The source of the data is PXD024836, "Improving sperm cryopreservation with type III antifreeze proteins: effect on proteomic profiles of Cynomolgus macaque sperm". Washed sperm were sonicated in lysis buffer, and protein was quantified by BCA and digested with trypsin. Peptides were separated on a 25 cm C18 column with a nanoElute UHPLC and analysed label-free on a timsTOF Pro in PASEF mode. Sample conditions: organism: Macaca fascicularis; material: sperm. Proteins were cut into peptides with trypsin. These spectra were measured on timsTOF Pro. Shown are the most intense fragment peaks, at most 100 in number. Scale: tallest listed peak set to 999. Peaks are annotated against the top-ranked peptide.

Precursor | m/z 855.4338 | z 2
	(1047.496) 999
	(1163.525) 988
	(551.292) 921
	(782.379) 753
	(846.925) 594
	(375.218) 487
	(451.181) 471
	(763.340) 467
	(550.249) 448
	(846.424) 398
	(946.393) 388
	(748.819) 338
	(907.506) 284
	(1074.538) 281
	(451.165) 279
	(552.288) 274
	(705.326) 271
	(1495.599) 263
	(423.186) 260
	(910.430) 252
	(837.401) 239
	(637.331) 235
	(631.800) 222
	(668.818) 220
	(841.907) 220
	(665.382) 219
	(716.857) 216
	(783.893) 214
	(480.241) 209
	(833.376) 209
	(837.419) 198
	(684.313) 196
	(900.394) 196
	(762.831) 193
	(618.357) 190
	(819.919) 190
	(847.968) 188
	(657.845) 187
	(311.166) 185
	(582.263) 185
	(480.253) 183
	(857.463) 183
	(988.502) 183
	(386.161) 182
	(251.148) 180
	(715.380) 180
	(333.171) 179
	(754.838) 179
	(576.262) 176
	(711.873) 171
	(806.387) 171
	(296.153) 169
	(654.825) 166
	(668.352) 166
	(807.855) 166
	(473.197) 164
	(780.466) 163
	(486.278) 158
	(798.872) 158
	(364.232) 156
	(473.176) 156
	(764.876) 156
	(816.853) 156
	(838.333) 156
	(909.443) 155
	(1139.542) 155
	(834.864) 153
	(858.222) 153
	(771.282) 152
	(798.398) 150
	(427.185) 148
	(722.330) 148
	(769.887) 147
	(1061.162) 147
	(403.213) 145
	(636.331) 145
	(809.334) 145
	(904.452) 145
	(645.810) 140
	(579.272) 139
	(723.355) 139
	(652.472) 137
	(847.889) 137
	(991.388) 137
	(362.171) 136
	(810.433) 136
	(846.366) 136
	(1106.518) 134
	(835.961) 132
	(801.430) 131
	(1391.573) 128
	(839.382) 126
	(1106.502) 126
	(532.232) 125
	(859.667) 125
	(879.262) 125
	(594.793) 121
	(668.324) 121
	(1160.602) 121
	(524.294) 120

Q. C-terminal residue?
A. Lysine (K)

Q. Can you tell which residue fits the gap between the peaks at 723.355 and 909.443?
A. Observed difference: 186.088. Matching residue: tryptophan (W). Residue mass: 186.079.

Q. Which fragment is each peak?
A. 375.22 -> y3 +LDK; 636.33 -> y5 +NF; 723.36 -> y6 +S; 909.44 -> y7 +W; 819.92 -> y13^2+; 551.29 -> b5; 801.43 -> b7 +LH; 1074.54 -> b9 +WS; 594.79 -> b10^2+ +N; 668.32 -> b11^2+ +F; 782.38 -> b13^2+ +LD; 846.42 -> parent-18^2+; 846.93 -> parent-17^2+

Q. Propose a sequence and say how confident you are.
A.
1) ATQLHLHWSNFLDK	98%